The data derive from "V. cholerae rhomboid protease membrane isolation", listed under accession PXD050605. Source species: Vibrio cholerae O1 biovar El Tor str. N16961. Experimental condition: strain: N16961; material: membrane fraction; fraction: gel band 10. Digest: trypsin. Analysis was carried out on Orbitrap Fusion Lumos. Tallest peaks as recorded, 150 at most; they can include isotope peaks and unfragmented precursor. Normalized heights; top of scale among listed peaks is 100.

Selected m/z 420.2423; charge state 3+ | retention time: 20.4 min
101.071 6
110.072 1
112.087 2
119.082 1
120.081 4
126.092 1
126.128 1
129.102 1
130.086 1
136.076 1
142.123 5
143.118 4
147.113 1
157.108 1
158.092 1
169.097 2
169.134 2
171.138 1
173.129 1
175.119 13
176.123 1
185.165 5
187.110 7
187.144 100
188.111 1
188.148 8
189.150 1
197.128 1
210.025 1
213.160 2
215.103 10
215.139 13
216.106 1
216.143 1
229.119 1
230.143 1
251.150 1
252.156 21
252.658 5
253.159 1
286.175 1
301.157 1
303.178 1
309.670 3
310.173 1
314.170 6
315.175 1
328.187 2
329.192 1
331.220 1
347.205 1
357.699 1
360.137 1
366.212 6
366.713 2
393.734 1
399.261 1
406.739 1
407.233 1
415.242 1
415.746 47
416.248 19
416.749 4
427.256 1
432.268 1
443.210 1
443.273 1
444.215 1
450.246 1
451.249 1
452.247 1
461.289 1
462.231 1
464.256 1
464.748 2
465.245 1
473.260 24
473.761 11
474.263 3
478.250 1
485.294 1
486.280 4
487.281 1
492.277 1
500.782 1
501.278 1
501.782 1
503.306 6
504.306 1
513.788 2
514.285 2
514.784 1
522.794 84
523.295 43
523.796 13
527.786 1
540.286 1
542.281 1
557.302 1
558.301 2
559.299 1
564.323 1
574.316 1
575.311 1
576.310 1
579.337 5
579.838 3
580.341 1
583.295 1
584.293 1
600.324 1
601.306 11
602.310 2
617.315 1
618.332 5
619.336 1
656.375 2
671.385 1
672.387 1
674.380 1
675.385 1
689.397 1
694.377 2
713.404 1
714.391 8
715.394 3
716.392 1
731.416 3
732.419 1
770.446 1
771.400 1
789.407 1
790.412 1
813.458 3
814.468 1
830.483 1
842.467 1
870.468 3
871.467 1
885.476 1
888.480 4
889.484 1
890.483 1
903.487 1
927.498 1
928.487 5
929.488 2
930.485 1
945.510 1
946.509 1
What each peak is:
y1 +R	175.12
y2 +R	331.22
y3 +T	432.27
y4 +A	503.31
y4²⁺	252.16
y5 +D	618.33
y5²⁺	309.67
y6 +L	731.42
y6²⁺	366.21
y7 +V	830.48
y7²⁺	415.75
y8 +D	945.51
y8²⁺	473.26
y9²⁺ +V	522.79
y10²⁺ +I	579.34
b2 +TI	215.14
y1-H2O	157.11
y1-NH3	158.09
y3-NH3	415.24
y4-H2O	485.29
y4-NH3	486.28
y5-H2O	600.32
y5-NH3	601.31
y5-NH3²⁺	301.16
y6-H2O	713.40
y6-NH3	714.39
y6-NH3²⁺	357.70
y7-NH3	813.46
y7-H2O²⁺	406.74
y7-NH3²⁺	407.23
y8-H2O	927.50
y8-H2O²⁺	464.26
y8-NH3²⁺	464.75
y9-H2O²⁺	513.79
y9-NH3²⁺	514.29
b2-H2O	197.13
a2	187.14
int(IV-CO)	185.17
int(VD-CO)	187.11
int(IV)	213.16
int(VD)	215.10
int(LD)	229.12
int(VDV)	314.17
int(IVD)	328.19
int(ATR)	329.19
int(IVDV)	427.26
int(DVLD)	443.21
immonium R-NH3	112.09
y1 iso1	176.12
a2 iso1	188.15
a2 iso2	189.15
int(VD) iso1	216.11
b2 iso1	216.14
y4²⁺ iso1	252.66
y4²⁺ iso2	253.16
y5²⁺ iso1	310.17
int(VDV) iso1	315.18
y6²⁺ iso1	366.71
y7²⁺ iso1	416.25
y7²⁺ iso2	416.75
y8²⁺ iso1	473.76
y8²⁺ iso2	474.26
y4-NH3 iso1	487.28
y4 iso1	504.31
y9-NH3²⁺ iso1	514.78
y9²⁺ iso1	523.30
y9²⁺ iso2	523.80
y10²⁺ iso1	579.84
y10²⁺ iso2	580.34
y5-NH3 iso1	602.31
y5 iso1	619.34
y6-NH3 iso1	715.39
y6-NH3 iso2	716.39
y6 iso1	732.42
y7-NH3 iso1	814.47
y8 iso1	946.51
Possible sequences:
* TIVDVLDATRR: very strong
Modified residues: none | Calculated monoisotopic mass: 1257.7041 Da | Cleavages seen: 10 of 10 | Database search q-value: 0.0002 | Organism: Vibrio cholerae | Observed mass: 1257.705 Da | Residues whose order the peaks leave open: none